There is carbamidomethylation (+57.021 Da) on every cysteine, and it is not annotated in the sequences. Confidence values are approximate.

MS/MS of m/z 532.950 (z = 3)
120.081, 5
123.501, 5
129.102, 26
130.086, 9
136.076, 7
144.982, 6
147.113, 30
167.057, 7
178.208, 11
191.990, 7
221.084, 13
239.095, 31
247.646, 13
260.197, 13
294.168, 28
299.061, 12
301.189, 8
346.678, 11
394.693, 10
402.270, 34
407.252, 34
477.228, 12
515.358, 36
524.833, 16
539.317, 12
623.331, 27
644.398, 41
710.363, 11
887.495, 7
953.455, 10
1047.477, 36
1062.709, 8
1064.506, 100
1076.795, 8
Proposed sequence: RHLSESNEEIAALK
Reliability: 0.99
Lower-ranked matches: -
Mods: none
Chemical formula: C67H113N21O24
Calculated monoisotopic mass: 1595.8267 Da
Matched intensity: 53%
Backbone bonds with an ion: 10 of 13
Protein match: UDP-glucose:glycoprotein glucosyltransferase (LOC113492729, A0A7E5VCZ8)
Residues: 308-321
Species: Trichoplusia ni
Residues the ladder does not order: R1-H2, N7-E8
Assignments:
ion	m/z
y1	147.113
y2	260.197
y4	402.270
y5	515.358
y6	644.398
y8	887.495
b2	294.168
b3	407.252
b4^2	247.646
b5	623.331
b6	710.363
b8	953.455
b8^2	477.228
y1-H2O	129.102
y1-NH3	130.086
b6-H2O^2	346.678

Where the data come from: Organisms in this study: Spodoptera frugiperda and Trichoplusia ni. Recorded for this sample: strain: High Five; material: cells; extract: tryptic peptides, high pH reversed-phase prefractionated; method: MaxQuant Andromeda peak list, HCD FTMS. Protease for the digest: trypsin. Charge deconvolution was applied to those fragments whose charge was readable.